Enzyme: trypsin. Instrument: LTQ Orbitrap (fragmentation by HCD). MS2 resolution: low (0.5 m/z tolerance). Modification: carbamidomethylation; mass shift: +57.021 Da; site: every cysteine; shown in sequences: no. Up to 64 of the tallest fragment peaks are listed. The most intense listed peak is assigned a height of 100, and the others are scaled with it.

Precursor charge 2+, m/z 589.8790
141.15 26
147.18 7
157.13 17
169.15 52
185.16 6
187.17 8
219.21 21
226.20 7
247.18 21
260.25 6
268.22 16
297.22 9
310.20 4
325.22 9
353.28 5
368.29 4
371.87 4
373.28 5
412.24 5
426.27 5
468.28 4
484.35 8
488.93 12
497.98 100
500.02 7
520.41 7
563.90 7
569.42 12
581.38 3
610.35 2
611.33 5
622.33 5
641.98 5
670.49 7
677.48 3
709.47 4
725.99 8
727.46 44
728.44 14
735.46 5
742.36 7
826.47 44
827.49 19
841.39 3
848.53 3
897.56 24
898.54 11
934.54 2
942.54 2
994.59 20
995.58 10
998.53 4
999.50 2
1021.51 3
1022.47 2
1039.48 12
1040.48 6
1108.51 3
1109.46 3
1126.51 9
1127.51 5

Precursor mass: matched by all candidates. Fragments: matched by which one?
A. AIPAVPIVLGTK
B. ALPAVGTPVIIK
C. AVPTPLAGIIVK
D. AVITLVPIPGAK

The peptide is ALPAVGTPVIIK (B). The b and y ions that match come to 8 for A, 13 for B, 2 for C and 3 for D.

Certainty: very high
Matched peaks:
147.18	y1
157.13	a2
185.16	b2
260.25	y2
325.22	a4
353.28	b4
373.28	y3
488.93	y10-H2O^2
497.98	y10^2
569.42	y5
610.35	b7
670.49	y6
709.47	y7-H2O
727.46	y7
728.44	y7 iso1
826.47	y8
827.49	y8 iso1
897.56	y9
898.54	y9 iso1
994.59	y10
995.58	y10 iso1